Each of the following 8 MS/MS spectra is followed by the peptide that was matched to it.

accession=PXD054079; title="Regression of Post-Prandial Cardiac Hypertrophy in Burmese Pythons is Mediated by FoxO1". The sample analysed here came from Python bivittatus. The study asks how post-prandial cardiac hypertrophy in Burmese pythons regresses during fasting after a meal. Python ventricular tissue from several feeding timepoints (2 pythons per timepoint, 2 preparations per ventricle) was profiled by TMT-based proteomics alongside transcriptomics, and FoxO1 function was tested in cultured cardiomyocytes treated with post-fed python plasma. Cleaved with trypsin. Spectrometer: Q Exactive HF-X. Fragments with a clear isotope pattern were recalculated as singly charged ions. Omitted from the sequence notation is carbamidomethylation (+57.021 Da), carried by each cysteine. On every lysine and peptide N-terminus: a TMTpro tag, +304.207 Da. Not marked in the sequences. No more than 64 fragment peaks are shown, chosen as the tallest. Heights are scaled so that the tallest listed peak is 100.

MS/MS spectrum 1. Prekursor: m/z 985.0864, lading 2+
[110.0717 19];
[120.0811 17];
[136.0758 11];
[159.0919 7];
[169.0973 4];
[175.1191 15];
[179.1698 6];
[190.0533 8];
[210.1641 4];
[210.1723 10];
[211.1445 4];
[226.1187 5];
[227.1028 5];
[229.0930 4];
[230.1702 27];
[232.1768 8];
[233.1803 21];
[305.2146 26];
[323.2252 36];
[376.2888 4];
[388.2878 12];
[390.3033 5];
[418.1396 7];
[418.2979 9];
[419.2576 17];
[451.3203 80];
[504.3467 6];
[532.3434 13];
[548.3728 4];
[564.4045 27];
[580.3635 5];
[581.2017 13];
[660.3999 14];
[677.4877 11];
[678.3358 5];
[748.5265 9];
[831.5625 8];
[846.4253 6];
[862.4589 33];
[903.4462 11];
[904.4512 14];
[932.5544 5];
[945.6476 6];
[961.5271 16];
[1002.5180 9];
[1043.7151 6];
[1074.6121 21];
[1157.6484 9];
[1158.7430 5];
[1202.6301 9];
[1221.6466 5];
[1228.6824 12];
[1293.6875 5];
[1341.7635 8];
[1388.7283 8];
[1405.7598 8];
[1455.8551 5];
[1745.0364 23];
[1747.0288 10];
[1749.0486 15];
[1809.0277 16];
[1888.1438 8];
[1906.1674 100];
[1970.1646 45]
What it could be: {"NLQSDVLM(ox)AIIK": "high, 99%"}
Intensity explained: 37%
Peaks accounted for: 451.3203 [y1]; 862.4589 [b5]; 564.4045 [y2]; 305.2146 [intact tag]; 1074.6121 [b7]; 419.2576 [b1]; 961.5271 [b6]; 660.3999 [b3]; 532.3434 [b2]; 1228.6824 [b9-CH4SO]; 677.4877 [y3]; 1157.6484 [b8-CH4SO]; 748.5265 [y4]; 831.5625 [y5-CH4SO]; 1405.7598 [b10]; 1341.7635 [b10-CH4SO]; 1043.7151 [y7-CH4SO]; 504.3467 [a2]; 1221.6466 [b8]; 1158.7430 [y8-CH4SO]

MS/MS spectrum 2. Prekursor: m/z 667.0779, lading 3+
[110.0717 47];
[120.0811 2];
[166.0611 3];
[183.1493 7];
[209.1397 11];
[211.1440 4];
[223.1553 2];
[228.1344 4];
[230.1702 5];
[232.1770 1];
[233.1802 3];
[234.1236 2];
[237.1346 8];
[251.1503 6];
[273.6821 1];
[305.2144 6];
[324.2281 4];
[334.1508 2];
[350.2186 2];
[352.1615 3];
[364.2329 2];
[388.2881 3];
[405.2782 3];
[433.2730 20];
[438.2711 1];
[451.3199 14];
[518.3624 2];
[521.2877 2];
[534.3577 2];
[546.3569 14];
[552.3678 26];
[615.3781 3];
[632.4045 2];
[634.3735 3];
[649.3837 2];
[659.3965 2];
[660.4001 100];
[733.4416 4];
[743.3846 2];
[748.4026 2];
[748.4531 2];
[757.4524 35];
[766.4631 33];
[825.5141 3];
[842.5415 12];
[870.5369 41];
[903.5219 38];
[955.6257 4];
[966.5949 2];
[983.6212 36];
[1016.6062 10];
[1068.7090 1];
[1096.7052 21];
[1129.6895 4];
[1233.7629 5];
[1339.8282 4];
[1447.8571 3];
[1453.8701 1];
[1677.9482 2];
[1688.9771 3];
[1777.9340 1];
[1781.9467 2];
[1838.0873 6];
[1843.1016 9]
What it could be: {"QINPLLIHVDTK": "high, 99%"}
Intensity explained: 89%
Peaks accounted for: 660.4001 [b3]; 110.0717 [Imm-H]; 870.5369 [b5]; 903.5219 [y5]; 983.6212 [b6]; 757.4524 [b4]; 766.4631 [y4]; 552.3678 [y2]; 1096.7052 [b7]; 433.2730 [b1]; 451.3199 [y1]; 546.3569 [b2]; 842.5415 [a5]; 209.1397 [internal HV-CO]; 1016.6062 [y6]; 237.1346 [internal HV]; 183.1493 [internal PL-CO]; 251.1503 [internal IH]; 305.2144 [intact tag]; 1233.7629 [b8]; 955.6257 [a6]; 1339.8282 [y9]; 1129.6895 [y7]; 324.2281 [internal PLL]; 228.1344 [internal IN]; 211.1440 [internal PL]; 1447.8571 [b10]; 352.1615 [internal HVD]; 405.2782 [a1]; 350.2186 [internal IHV]; 649.3837 [y3-H2O]; 364.2329 [internal LIH]; 518.3624 [a2]; 223.1553 [internal IH-CO]; 632.4045 [a3]; 748.4531 [y4-H2O]; 966.5949 [b6-NH3]; 534.3577 [y2-H2O]; 1453.8701 [y10]; 1068.7090 [a7]; 438.2711 [internal INPL]

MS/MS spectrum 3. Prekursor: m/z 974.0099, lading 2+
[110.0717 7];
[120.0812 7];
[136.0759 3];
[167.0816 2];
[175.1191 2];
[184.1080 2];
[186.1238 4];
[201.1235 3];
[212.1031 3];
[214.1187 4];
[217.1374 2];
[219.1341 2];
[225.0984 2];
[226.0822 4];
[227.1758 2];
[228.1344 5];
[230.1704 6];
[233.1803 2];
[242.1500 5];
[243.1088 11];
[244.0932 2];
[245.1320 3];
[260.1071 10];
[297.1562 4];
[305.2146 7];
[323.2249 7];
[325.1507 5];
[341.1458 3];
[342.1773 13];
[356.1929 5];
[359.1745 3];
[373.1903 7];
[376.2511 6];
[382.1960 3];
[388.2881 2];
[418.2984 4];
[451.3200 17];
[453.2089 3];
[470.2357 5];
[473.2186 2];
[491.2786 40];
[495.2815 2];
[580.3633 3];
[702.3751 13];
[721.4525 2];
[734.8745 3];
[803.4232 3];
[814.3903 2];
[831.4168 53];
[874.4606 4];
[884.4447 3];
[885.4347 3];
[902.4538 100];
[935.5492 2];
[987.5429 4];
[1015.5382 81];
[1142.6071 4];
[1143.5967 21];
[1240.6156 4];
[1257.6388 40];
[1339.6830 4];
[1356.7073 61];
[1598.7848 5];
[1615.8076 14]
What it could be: {"ADPNEAIQNVQMLLS": "high, 99%"}
Intensity explained: 86%
Peaks accounted for: 902.4538 [b6]; 1015.5382 [b7]; 1356.7073 [b10]; 831.4168 [b5]; 1257.6388 [b9]; 491.2786 [b2]; 1143.5967 [b8]; 1615.8076 [b12]; 342.1773 [internal QNV]; 702.3751 [b4]; 243.1088 [internal QN]; 260.1071 [internal QM]; 373.1903 [internal QML]; 305.2146 [intact tag]; 376.2511 [b1]; 1598.7848 [b12-NH3]; 228.1344 [internal VQ]; 242.1500 [internal IQ]; 356.1929 [internal IQN]; 470.2357 [internal QNVQ]; 226.0822 [internal NE-H2O]; 214.1187 [internal NV]; 1240.6156 [b9-NH3]; 186.1238 [internal NV-CO]; 1339.6830 [b10-NH3]; 874.4606 [a6]; 987.5429 [a7]; 245.1320 [internal ML]; 359.1745 [internal VQM]; 884.4447 [b6-H2O]; 803.4232 [a5]; 885.4347 [b6-NH3]; 201.1235 [y2-H2O]; 212.1031 [internal PN]; 341.1458 [internal PNE]; 217.1374 [internal ML-CO]; 184.1080 [internal PN-CO]; 814.3903 [b5-NH3]; 227.1758 [internal LL]; 473.2186 [internal NVQM]; 219.1341 [y2]; 244.0932 [internal NE]

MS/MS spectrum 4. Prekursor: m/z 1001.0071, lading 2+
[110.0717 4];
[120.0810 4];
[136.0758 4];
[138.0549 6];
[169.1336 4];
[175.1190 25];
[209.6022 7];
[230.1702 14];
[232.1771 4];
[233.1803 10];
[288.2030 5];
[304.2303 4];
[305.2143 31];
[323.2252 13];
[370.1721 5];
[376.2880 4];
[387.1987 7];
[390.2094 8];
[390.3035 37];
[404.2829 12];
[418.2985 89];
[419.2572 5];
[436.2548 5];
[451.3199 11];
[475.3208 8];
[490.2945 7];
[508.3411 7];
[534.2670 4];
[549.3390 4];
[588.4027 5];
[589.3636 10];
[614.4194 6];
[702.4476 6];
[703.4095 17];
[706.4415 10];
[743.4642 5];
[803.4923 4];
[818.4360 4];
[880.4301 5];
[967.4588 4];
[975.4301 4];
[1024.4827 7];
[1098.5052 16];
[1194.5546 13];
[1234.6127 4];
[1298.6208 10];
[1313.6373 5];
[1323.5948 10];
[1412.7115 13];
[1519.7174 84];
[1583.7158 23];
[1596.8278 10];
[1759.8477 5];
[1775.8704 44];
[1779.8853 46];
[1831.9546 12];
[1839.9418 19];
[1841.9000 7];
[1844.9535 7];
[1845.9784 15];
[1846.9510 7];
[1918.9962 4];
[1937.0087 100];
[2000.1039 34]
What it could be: {"LPVEGSM(ox)SQAFFPDR": "high, 99%"}
Intensity explained: 38%
Peaks accounted for: 418.2985 [b1]; 1519.7174 [y14-CH4SO]; 390.3035 [a1]; 305.2143 [intact tag]; 175.1190 [y1]; 1583.7158 [y14]; 1194.5546 [y11-CH4SO]; 1323.5948 [y12-CH4SO]; 387.1987 [y3]; 614.4194 [b3]; 743.4642 [b4]; 370.1721 [y3-NH3]; 880.4301 [y7]; 534.2670 [y4]; 120.0810 [Imm-F]; 967.4588 [y8]

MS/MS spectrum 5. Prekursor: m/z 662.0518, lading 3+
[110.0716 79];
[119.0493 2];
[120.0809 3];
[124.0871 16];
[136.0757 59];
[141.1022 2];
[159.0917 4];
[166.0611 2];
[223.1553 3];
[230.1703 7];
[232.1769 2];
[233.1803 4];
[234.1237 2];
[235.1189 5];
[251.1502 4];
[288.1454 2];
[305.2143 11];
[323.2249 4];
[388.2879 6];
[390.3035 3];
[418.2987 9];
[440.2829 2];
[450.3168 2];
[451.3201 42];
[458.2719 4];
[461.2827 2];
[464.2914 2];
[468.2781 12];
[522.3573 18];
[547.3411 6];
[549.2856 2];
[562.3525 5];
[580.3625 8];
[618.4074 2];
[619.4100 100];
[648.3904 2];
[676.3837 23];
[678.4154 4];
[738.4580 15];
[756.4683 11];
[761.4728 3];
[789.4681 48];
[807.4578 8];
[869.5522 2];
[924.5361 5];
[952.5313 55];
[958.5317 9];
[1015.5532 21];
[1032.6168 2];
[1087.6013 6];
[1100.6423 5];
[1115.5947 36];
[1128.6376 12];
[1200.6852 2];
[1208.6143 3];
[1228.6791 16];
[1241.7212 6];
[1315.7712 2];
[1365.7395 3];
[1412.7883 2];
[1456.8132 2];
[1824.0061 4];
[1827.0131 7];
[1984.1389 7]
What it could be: {"IEELYYLHPAK": "high, 99%"}
Intensity explained: 76%
Peaks accounted for: 619.4100 [y3]; 110.0716 [Imm-H]; 136.0757 [Imm-Y]; 952.5313 [b5]; 789.4681 [b4]; 451.3201 [y1]; 1115.5947 [b6]; 676.3837 [b3]; 522.3573 [y2]; 1228.6791 [b7]; 738.4580 [y4-H2O]; 305.2143 [intact tag]; 756.4683 [y4]; 418.2987 [b1]; 1984.1389 [p]; 1087.6013 [a6]; 547.3411 [b2]; 924.5361 [a5]; 235.1189 [internal HP]; 251.1502 [internal LH]; 1365.7395 [b8]; 761.4728 [a4]; 390.3035 [a1]; 223.1553 [internal LH-CO]; 869.5522 [y5]; 648.3904 [a3]; 1032.6168 [y6]; 1200.6852 [a7]

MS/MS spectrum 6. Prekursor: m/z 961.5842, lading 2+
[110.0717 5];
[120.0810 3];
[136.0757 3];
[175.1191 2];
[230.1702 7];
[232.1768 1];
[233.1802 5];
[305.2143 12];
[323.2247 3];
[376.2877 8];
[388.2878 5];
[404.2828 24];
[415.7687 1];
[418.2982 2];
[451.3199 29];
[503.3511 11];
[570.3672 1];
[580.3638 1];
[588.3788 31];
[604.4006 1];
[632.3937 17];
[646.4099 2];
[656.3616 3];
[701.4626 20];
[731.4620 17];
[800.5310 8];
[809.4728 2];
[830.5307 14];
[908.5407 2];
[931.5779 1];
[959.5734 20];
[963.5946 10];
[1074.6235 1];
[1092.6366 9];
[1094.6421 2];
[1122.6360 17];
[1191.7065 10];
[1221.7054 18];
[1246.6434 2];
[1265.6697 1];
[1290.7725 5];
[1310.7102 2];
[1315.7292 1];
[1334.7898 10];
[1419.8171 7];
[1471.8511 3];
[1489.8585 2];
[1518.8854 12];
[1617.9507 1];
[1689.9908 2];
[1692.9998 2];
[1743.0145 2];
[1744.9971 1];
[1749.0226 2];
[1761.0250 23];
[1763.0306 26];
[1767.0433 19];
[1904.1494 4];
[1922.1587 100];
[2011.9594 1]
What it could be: {"VVEVVEYVLHK": "high, 99%"}
Intensity explained: 77%
Peaks accounted for: 1922.1587 [p]; 588.3788 [y2]; 451.3199 [y1]; 404.2828 [b1]; 701.4626 [y3]; 959.5734 [b6]; 1221.7054 [b8]; 731.4620 [b4]; 1122.6360 [b7]; 632.3937 [b3]; 830.5307 [b5]; 1518.8854 [y10]; 305.2143 [intact tag]; 503.3511 [b2]; 1334.7898 [b9]; 963.5946 [y5]; 1191.7065 [y7]; 1092.6366 [y6]; 800.5310 [y4]; 376.2877 [a1]; 1419.8171 [y9]; 110.0717 [Imm-H]; 1290.7725 [y8]; 136.0757 [Imm-Y]; 1471.8511 [b10]; 1094.6421 [a7]; 1074.6235 [y6-H2O]; 570.3672 [y2-H2O]; 931.5779 [a6]; 604.4006 [a3]

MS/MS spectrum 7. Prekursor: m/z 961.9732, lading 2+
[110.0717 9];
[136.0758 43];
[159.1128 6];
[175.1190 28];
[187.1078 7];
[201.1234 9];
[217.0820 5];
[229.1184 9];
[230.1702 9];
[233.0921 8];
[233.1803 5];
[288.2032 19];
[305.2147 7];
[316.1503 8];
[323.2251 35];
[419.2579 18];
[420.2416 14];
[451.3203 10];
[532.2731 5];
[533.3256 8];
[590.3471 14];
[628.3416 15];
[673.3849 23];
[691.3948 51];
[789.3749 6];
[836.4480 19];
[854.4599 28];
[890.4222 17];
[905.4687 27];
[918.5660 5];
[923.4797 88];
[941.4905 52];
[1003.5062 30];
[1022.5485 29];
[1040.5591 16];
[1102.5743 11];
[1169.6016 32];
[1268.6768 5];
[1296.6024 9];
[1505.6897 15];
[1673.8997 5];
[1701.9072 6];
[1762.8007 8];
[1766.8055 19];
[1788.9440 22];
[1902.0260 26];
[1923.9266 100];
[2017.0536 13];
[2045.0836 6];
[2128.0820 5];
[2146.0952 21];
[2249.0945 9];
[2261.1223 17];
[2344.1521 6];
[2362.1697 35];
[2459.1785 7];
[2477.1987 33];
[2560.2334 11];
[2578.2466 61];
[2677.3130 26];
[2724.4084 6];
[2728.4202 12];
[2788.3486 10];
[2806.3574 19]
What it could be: {"NPWYEWDQPDLR": "fairly high, 90%"}
Intensity explained: 11%
Peaks accounted for: 136.0758 [Imm-Y]; 175.1190 [y1]; 288.2032 [y2]; 419.2579 [b1]; 628.3416 [y5]; 305.2147 [intact tag]

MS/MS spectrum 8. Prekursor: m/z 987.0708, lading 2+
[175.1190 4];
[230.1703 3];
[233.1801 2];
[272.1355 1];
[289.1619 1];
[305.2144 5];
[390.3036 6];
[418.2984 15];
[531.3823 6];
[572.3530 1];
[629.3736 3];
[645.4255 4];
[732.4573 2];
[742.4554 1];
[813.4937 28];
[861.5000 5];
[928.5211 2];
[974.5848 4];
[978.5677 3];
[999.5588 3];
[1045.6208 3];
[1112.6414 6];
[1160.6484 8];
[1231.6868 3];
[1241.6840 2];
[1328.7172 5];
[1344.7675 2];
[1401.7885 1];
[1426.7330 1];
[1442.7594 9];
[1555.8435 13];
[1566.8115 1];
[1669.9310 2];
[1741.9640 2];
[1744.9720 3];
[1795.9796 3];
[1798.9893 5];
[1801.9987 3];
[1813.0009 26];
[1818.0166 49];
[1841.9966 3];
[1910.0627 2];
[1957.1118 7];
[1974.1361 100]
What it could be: {"LLNSELADALGGLLNR": "high, 99%"}
Intensity explained: 40%
Peaks accounted for: 813.4937 [y8]; 418.2984 [b1]; 1555.8435 [y15]; 1442.7594 [y14]; 1160.6484 [b8]; 390.3036 [a1]; 531.3823 [b2]; 1112.6414 [y11]; 1328.7172 [y13]; 861.5000 [b5]; 305.2144 [intact tag]; 645.4255 [b3]; 175.1190 [y1]; 974.5848 [b6]; 629.3736 [y6]; 1045.6208 [b7]; 999.5588 [y10]; 1231.6868 [b9]; 928.5211 [y9]; 1241.6840 [y12]; 1344.7675 [b10]; 732.4573 [b4]; 272.1355 [y2-NH3]; 742.4554 [y7]; 1401.7885 [b11]; 572.3530 [y5]; 289.1619 [y2]